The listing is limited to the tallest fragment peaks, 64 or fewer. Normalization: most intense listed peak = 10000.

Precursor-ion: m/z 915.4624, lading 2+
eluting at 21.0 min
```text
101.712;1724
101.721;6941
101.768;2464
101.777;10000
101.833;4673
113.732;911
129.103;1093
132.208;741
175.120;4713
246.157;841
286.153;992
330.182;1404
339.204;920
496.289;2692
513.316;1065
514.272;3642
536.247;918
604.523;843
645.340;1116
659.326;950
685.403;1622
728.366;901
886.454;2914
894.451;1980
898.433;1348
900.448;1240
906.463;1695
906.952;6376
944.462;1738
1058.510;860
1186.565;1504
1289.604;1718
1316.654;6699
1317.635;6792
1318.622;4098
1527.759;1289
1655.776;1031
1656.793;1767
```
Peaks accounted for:
mz,ion
175.120,y1
286.153,y2-NH3
339.204,int PLQ
496.289,y4-NH3
513.316,y4
514.272,b6
728.366,y13-NH3^2
886.454,y8
906.463,precursor-H2O^2
906.952,precursor-NH3^2
944.462,b10
1058.510,b12
1186.565,b13
1316.654,y12
1527.759,b16
1655.776,b17
1656.793,b17 13C
Peptide call: SGGGVRPGFEGGQMPLQR (prob. 90%)
Modified residues: none; Theoretical neutral mass: 1828.9002 Da; Precursor mass error: +5.5 ppm; Bonds covered: 7 of 17; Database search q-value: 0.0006; Observed mass: 1828.910 Da; Residues the ladder does not order: S1-R6, P7-E10, P15-L16

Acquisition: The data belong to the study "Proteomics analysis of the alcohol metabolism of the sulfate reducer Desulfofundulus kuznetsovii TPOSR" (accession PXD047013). Taxonomy: Desulfofundulus sp. TPOSR. Experimental condition: strain: TPOSR (DSM 110707); genome: GCF_011393055.1; material: cells; treatment: lactate (20 mM) as electron donor; time: mid-exponential phase. The protease used was trypsin. MS instrument: Orbitrap Exploris 480 | fragmentation: HCD.